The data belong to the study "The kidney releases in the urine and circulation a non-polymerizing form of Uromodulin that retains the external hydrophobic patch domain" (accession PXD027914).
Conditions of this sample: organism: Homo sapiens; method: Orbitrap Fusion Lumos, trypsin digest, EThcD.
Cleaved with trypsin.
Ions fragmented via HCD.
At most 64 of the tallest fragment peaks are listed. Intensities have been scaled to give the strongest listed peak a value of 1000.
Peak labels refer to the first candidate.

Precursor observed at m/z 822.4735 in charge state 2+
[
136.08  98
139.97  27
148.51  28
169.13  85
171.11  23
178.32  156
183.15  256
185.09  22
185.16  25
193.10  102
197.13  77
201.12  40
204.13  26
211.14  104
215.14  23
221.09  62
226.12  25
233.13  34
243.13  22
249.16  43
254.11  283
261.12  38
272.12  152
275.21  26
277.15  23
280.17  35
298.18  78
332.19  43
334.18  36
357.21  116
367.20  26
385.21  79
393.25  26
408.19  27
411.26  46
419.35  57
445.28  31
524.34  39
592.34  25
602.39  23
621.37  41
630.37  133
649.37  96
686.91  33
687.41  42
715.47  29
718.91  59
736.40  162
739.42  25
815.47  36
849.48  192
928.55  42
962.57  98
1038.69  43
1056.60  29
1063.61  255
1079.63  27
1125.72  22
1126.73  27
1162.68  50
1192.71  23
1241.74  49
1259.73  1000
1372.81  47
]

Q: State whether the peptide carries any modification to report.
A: Negative.

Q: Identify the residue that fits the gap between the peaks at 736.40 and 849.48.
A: The step is 113.08; leucine or isoleucine (L/I) has residue mass 113.08 and matches it.

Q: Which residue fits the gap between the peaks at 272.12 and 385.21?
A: That is a gap of 113.09, so it matches leucine or isoleucine (L/I) (residue mass 113.08).

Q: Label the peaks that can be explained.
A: y2 +GK at 204.13; y4 +GA at 332.19; y5 +L at 445.28; y6 +F at 592.34; y7 +G at 649.37; y8 +S at 736.40; y9 +L at 849.48; y10 +I at 962.57; y11 +T at 1063.61; y12 +V at 1162.68; y13 +P at 1259.73; y13^2+ at 630.37; y14 +I at 1372.81; y14^2+ at 686.91; b3 +SSP at 272.12; b4 +I at 385.21; y13-H2O^2+ at 621.37; b3-H2O at 254.11; b4-H2O at 367.20; a4 at 357.21; PV-CO internal at 169.13; LG internal at 171.11; PI-CO internal at 183.15; SP internal at 185.09; PV internal at 197.13; VT internal at 201.12; PI internal at 211.14; TI internal at 215.14; SPI-H2O internal at 280.17; SPI internal at 298.18; IPVT internal at 411.26; PVTIL internal at 524.34; y14^2+ 13C at 687.41

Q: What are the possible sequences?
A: SSPIPVTILSGFLGAGK
Confidence in the match: 0.98
Likely interfering peptide: GYLSPYFVNKPDTM[+15.9949]VAELDSPLILLVDKK (4+), giving b2 at 221.09; y2 at 275.21; b3 at 334.18; y5 at 602.39; y6 at 715.47; y9 at 1038.69; y10 at 1125.72